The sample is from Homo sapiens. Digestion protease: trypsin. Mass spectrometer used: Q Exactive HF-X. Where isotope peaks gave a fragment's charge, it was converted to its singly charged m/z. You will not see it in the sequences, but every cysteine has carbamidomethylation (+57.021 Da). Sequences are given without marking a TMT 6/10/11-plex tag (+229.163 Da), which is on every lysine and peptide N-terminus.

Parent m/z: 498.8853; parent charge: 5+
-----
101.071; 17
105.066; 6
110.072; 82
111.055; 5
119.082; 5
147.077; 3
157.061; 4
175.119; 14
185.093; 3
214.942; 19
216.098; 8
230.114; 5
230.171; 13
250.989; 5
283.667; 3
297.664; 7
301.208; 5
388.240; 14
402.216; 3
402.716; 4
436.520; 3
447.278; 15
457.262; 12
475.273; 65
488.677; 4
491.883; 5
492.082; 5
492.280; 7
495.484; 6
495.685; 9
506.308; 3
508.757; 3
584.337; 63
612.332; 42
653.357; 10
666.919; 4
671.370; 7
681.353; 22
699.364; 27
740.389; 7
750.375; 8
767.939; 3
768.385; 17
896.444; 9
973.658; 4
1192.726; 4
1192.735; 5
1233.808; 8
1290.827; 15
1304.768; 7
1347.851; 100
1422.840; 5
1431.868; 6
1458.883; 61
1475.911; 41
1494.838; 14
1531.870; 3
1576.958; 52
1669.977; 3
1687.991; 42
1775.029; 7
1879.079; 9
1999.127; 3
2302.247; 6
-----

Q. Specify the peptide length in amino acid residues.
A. It contains 18 residues.

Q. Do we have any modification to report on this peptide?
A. Negative.

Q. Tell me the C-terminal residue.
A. R, arginine.

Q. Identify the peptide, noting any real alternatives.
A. ASSHSSQTQGGGSVTKKR
Probability: 99%

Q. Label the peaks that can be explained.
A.
mz,ion
101.07,Q immonium
110.07,H immonium
175.12,y1
216.10,int. SQ
230.11,int. QT
230.17,intact tag
297.66,b4-H2O^2+
301.21,b1
388.24,b2
447.28,a3
457.26,b3-H2O
475.27,b3
495.48,precursor-NH3^5+
495.69,precursor-NH3^5+ M+1
584.34,a4
612.33,b4
671.37,a5
681.35,b5-H2O
699.36,b5
768.39,b6-H2O
896.44,b7-H2O
973.66,y4-NH3
1233.81,y7
1290.83,y8
1347.85,y9
1458.88,y10-NH3
1475.91,y10
1576.96,y11
1687.99,y12-NH3
1775.03,y13-NH3
1879.08,y14
1999.13,y15-NH3

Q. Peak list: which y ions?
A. y1, y7, y8, y9, y10, y11 and y14.

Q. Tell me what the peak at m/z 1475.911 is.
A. The ion at m/z 1475.911 is y10, corresponding to the last 10 residues (QGGGSVTKKR), charge 1+.

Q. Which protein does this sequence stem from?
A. Prelamin-A/C (LMNA, P02545), residues 402 to 419.

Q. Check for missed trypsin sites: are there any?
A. The enzyme failed to cut after K16 and K17, giving a count of 2.